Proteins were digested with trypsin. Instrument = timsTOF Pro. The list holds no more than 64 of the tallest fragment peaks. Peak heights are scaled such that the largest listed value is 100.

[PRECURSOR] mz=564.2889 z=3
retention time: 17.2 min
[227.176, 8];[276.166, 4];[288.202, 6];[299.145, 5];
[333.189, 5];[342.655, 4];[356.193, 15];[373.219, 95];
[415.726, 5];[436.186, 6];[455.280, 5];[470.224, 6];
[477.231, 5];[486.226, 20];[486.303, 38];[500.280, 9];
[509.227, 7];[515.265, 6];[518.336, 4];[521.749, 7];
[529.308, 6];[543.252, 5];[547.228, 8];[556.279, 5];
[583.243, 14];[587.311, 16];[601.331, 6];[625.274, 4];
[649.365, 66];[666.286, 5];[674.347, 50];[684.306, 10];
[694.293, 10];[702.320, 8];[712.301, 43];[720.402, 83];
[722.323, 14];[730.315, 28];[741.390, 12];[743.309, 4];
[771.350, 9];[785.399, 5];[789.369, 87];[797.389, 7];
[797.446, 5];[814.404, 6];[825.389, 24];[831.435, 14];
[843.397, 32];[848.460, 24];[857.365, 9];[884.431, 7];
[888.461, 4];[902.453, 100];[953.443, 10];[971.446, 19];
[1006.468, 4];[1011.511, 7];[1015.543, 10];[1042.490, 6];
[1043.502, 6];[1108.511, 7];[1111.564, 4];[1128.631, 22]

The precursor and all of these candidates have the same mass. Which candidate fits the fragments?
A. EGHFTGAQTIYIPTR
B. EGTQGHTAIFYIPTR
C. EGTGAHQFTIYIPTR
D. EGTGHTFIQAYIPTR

It is D, EGTGHTFIQAYIPTR. The counts of b and y ions that match are 6 for A, 6 for B, 6 for C and 13 for D.

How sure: high
What each peak is: y2 276.166; y3-NH3 356.193; y3 373.219; y7-H2O++ 415.726; b9-H2O++ 477.231; b9++ 486.226; y4 486.303; b10++ 521.749; b6 583.243; y5 649.365; a7 702.320; b7-H2O 712.301; y6 720.402; b7 730.315; b8-H2O 825.389; y7-NH3 831.435; b8 843.397; y7 848.460; b9-H2O 953.443; b9 971.446; b10 1042.490; b10 isotope 1043.502
Apparently also in the isolation window: LLLDSSPDLR [z=2] - b2 227.176; y2 288.202; y4 500.280; y5 587.311; y6 674.347; y7 789.369; y8 902.453; y9 1015.543